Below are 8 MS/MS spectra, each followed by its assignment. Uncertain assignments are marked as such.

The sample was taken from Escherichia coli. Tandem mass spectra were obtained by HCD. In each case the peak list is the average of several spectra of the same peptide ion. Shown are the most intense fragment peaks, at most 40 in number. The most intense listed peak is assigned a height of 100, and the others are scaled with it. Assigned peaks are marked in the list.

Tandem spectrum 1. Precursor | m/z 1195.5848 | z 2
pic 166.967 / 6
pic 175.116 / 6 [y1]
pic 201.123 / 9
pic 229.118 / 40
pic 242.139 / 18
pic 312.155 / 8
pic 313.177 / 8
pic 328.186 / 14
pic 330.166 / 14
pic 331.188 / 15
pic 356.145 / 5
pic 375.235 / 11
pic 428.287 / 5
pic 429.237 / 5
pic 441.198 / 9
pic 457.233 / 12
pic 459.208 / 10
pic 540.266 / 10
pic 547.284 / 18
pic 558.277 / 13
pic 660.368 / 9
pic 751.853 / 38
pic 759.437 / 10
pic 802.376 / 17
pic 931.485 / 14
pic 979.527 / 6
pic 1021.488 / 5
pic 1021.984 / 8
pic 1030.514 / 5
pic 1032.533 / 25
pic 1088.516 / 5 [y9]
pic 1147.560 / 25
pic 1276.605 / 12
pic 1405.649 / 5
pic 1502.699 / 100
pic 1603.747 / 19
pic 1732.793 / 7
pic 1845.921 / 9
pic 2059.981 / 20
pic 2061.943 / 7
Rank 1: ASPHDDDKPILLPGEWEVN[+0.9840]TR
Probability: 0.60

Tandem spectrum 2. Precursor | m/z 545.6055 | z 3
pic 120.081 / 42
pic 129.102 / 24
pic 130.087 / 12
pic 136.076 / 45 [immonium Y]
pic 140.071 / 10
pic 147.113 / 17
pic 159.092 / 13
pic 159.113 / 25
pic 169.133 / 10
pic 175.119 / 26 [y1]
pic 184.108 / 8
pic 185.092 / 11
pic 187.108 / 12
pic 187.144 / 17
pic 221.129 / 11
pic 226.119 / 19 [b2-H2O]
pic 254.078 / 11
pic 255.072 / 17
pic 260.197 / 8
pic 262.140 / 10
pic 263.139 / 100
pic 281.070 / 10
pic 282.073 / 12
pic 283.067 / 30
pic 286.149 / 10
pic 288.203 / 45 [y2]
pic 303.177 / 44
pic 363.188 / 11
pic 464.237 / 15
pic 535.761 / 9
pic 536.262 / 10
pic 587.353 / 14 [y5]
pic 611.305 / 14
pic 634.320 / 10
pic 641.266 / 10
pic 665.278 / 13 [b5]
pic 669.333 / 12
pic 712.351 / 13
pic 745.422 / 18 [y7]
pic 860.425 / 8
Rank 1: DKEEYPQSAAIDLR
Probability: 0.90
Calculated monoisotopic mass: 1633.7948 Da

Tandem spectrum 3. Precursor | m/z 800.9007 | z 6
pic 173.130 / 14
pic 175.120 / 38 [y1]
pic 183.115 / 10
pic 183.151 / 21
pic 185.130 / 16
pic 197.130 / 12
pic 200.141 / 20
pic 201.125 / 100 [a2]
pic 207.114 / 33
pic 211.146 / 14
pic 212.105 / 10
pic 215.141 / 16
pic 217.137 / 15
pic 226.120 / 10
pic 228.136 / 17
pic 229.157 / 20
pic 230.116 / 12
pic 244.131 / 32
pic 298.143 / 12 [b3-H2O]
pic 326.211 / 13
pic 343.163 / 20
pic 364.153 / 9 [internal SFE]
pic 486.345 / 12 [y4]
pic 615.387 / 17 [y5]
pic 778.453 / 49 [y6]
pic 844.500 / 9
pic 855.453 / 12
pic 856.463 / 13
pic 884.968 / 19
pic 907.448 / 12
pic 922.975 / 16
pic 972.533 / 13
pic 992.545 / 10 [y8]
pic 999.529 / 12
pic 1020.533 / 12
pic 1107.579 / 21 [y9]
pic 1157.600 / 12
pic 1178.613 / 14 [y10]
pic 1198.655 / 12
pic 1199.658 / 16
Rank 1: DISFEAPN[+0.9840]APHVFQKDWQPEVKLDLDTASTQLADDVYEVVLR
Probability: 0.60

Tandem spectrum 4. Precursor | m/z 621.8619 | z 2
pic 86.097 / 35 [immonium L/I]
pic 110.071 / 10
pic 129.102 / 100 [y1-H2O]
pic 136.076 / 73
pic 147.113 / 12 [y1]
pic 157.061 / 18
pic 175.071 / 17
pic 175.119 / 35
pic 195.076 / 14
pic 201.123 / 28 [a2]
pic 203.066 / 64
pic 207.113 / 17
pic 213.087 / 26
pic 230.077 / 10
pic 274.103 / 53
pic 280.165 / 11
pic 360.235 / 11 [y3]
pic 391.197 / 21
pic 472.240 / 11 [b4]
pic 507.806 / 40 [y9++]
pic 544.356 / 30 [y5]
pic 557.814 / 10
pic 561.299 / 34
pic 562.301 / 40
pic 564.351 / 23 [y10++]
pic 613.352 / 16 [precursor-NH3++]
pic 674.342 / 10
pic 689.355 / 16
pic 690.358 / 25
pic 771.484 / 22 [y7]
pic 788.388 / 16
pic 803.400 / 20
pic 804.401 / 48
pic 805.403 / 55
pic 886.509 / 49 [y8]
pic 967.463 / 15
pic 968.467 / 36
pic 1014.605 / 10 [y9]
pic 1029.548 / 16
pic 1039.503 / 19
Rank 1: DLKDNIALGRK
Probability: 0.99
Calculated monoisotopic mass: 1241.7092 Da

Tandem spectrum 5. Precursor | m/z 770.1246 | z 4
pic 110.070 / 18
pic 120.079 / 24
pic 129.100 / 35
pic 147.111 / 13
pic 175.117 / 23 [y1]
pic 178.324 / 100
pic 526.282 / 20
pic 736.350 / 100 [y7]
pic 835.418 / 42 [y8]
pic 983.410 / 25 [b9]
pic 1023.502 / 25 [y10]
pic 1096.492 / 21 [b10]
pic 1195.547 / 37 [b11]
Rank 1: DKGYLM[+15.9949]SGDLVIVTQGDVM[+15.9949]STVGSTNTTR
Probability: 0.90
Calculated monoisotopic mass: 3076.4693 Da

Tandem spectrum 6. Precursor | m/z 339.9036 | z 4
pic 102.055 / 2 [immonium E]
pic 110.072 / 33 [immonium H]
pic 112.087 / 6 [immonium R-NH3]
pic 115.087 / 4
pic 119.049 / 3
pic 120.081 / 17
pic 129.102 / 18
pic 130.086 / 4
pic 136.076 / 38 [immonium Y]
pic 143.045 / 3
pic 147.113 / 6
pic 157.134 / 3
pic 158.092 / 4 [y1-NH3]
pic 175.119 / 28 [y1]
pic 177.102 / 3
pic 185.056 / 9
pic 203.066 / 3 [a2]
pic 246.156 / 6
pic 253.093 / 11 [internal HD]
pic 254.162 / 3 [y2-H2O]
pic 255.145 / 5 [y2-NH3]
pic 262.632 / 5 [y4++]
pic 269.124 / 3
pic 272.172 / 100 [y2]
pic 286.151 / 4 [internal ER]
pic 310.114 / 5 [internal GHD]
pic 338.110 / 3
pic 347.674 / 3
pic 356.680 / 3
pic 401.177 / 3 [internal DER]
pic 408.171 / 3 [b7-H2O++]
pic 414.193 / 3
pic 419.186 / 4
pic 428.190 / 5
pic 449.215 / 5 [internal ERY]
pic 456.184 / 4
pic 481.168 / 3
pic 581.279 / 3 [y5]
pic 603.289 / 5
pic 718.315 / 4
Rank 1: DDERYPGHDPR
Probability: 0.90
Calculated monoisotopic mass: 1355.5854 Da

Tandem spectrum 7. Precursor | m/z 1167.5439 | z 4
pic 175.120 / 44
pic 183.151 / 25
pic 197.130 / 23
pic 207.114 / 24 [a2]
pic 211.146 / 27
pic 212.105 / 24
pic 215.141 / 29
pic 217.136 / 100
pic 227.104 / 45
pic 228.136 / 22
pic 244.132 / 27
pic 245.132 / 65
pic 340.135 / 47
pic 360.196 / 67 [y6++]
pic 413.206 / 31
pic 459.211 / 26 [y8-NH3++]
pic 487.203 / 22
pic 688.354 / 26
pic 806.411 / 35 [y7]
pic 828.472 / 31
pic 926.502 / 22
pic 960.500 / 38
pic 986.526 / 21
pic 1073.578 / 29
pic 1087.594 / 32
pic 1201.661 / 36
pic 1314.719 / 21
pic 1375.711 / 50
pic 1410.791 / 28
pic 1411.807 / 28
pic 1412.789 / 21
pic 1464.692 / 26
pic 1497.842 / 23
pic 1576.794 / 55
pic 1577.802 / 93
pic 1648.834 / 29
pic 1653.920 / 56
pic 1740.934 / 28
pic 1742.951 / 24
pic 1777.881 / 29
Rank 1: AYYDTDDATTKAFLDEVDQLSQQN[+0.9840]ISMDLPETLQSQAMLEK
Probability: 0.45
Not ruled out: AYYDTDDATTKAFLDEVDQLSQQNISMDLPETLQ[+0.9840]SQAMLEK, probability 0.10

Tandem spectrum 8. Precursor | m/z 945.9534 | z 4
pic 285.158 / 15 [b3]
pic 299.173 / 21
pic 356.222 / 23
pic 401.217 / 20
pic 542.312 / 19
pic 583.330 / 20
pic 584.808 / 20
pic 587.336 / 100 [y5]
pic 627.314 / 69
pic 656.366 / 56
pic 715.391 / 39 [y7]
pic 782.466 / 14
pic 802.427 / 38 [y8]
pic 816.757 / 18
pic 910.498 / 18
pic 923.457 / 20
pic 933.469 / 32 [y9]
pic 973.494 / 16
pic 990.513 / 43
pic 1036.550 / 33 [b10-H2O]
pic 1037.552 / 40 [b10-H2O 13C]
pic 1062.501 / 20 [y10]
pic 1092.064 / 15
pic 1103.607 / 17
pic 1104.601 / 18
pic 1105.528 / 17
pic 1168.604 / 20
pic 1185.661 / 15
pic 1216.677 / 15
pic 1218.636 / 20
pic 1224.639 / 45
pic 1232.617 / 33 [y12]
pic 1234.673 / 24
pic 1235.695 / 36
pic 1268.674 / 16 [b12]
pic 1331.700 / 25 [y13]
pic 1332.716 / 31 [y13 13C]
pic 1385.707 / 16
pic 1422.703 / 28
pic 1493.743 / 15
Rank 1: AVNVAKENLN[+0.9840]DVMAELGMTEGFDVGLEMSGAPPAFR
Probability: 0.50
Not ruled out: AVNVAKEN[+0.9840]LNDVMAELGMTEGFDVGLEMSGAPPAFR, probability 0.35; AVN[+0.9840]VAKENLNDVMAELGMTEGFDVGLEMSGAPPAFR, probability 0.05